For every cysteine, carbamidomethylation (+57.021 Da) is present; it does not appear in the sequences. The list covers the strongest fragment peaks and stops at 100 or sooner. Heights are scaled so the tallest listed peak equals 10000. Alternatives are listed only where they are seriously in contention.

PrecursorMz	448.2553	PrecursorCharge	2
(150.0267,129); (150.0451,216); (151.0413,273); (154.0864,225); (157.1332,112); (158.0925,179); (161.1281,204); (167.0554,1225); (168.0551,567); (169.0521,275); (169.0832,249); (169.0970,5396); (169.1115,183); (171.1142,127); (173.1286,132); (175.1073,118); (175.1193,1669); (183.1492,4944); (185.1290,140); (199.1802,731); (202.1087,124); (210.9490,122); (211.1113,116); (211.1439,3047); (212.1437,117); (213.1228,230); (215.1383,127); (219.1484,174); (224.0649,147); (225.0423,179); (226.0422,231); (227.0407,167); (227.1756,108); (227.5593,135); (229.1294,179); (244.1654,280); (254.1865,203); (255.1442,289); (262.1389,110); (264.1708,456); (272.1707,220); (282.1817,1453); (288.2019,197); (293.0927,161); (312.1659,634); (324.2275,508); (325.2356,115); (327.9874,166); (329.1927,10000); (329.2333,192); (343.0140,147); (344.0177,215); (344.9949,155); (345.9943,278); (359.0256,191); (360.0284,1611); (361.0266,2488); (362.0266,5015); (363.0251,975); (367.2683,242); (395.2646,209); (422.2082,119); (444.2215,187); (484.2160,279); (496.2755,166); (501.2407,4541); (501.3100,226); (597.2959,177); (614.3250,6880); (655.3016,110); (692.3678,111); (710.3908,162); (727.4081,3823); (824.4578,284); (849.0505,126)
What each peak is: 329.19 (y3); 614.33 (y6); 169.10 (b2); 183.15 (int PL-CO); 501.24 (y5); 727.41 (y7); 211.14 (int PL); 175.12 (y1); 282.18 (b3); 199.18 (int LL-CO); 312.17 (y3-NH3); 324.23 (int PLL); 264.17 (b3-H2O); 255.14 (y2-NH3); 824.46 (y8); 484.22 (y5-NH3); 367.27 (a4); 272.17 (y2); 395.26 (b4); 254.19 (a3); 444.22 (y4); 158.09 (y1-NH3); 597.30 (y6-NH3); 496.28 (int PLLGD); 171.11 (int LG); 227.18 (int LL)
Peptide: APLLGDGPR [99%]
Monoisotopic mass: 894.4923 Da | Mass error: +4.2 ppm | Share of listed intensity explained: 71% | Precursor neutral mass: 894.496 Da

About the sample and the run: The specimen is from Mus musculus. Digestion was done with trypsin. How were the spectra acquired? On Q Exactive, using HCD.